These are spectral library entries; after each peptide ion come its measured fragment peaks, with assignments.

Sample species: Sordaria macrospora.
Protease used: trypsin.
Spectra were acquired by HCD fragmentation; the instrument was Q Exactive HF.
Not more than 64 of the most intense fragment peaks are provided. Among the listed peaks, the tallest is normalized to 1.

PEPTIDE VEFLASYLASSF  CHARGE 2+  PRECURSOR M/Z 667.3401
[93.672,0.03]; [102.056,0.04] = imm. E; [103.055,0.04]; [103.327,0.03]; [120.081,0.96] = imm. F; [129.067,0.04]
[136.076,0.28] = imm. Y; [147.077,0.15] = int. SS-CO; [157.062,0.04] = int. SS-H2O; [166.087,1.00] = y1; [166.101,0.04]; [169.658,0.03]
[175.071,0.21] = int. SS; [185.129,0.07] = int. LA; [193.605,0.03]; [201.124,0.40] = a2; [207.114,0.13]; [223.108,0.03] = int. SY-CO
[225.044,0.05]; [228.099,0.04]; [229.119,0.62] = b2; [233.165,0.13] = int. FL-CO; [235.109,0.19] = y2-H2O; [240.790,0.03]
[249.160,0.04] = int. YL-CO; [251.103,0.06] = int. SY; [253.119,0.52] = y2; [254.151,0.05] = int. LAS-H2O; [261.160,0.05] = int. FL; [272.163,0.04] = int. LAS
[277.121,0.08] = int. EF; [277.153,0.05] = int. YL; [304.129,0.16]; [305.113,0.07]; [322.141,0.10] = y3-H2O; [340.150,0.05] = y3
[346.178,0.04] = int. SYL-H2O; [355.069,0.05]; [359.030,0.23]; [364.187,0.12] = int. SYL; [372.193,0.06] = int. EFL-H2O; [376.187,0.19] = b3
[390.202,0.14] = int. EFL; [393.177,0.05] = y4-H2O; [401.218,0.03]; [407.235,0.03]; [417.218,0.04]; [435.224,0.10] = int. LASY
[443.229,0.05]; [461.196,0.04]; [489.273,0.05] = b4; [506.262,0.04] = y5-H2O; [548.303,0.03]; [558.289,0.03]
[560.307,0.03] = b5; [582.294,0.03]; [608.268,0.06]; [629.332,0.05] = b6-H2O; [693.329,0.03]; [792.396,0.05] = b7-H2O
[810.405,0.04] = b7
P(correct): 99%

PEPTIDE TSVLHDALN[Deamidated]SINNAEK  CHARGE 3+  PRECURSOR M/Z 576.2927
[129.103,0.28] = y1-H2O; [130.086,0.18] = y1-NH3; [136.076,0.18]; [147.113,0.20] = y1; [157.062,0.16]; [161.093,0.97] = a2
[173.129,0.19]; [189.087,0.68] = b2; [228.135,0.15] = int. IN; [229.094,0.23] = int. NN; [251.151,0.29] = int. LH; [253.093,0.64] = int. HD
[258.144,0.24] = y2-H2O; [270.145,0.53] = b3-H2O; [290.443,0.12]; [305.097,0.15]; [347.192,0.23] = y3; [355.070,0.27]
[366.177,0.23] = int. LHD; [437.214,0.15] = int. LHDA; [461.236,0.51] = y4; [536.288,0.14]; [552.260,0.14]; [649.364,0.17]
[653.323,0.52] = b6; [688.360,0.47] = y6; [706.352,0.16] = b7-H2O; [724.365,1.00] = b7; [775.396,0.71] = y7; [873.397,0.13] = y8-NH3
[890.426,0.97] = y8; [1003.511,0.13] = y9; [1039.514,0.15] = b10; [1189.564,0.20] = y11; [1355.204,0.17]; [1718.297,0.13]
P(correct): 98%

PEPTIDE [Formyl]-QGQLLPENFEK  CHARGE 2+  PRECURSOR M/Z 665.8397
[110.072,0.07]; [112.785,0.06]; [115.594,0.06]; [119.049,0.08]; [120.081,0.53] = imm. F; [129.066,0.08] = a1
[129.103,0.64] = y1-H2O; [136.076,0.63]; [147.113,0.13] = y1; [149.269,0.06]; [150.807,0.05]; [157.062,0.08] = b1
[165.056,0.37]; [167.344,0.05]; [169.060,0.06]; [173.129,0.55]; [182.082,0.59]; [186.088,0.27] = a2
[196.071,0.07] = b2-H2O; [201.124,0.22]; [210.609,0.07]; [213.098,0.13]; [214.082,0.23] = b2; [227.104,0.25] = int. PE
[227.177,0.06] = int. LL; [231.109,0.26]; [242.150,0.08] = int. QL; [255.145,0.06]; [258.144,0.21] = y2-H2O; [276.171,0.29]
[277.873,0.06]; [278.107,0.05]; [295.165,0.09]; [305.099,0.12]; [324.131,0.64] = b3-H2O; [325.114,0.09] = b3-NH3
[341.146,0.36] = int. PEN; [342.141,0.58] = b3; [392.195,0.08]; [410.169,0.06]; [423.232,0.23] = y3; [428.180,0.08]
[437.218,0.06] = b4-H2O; [455.225,0.37] = b4; [481.233,0.06]; [488.215,0.11] = int. PENF; [509.231,0.09]; [537.266,0.13] = y4
[617.256,0.07] = int. PENFE; [763.366,1.00] = y6; [764.354,0.07]; [876.449,0.13] = y7; [1018.491,0.12]; [1352.118,0.10]
P(correct): 85%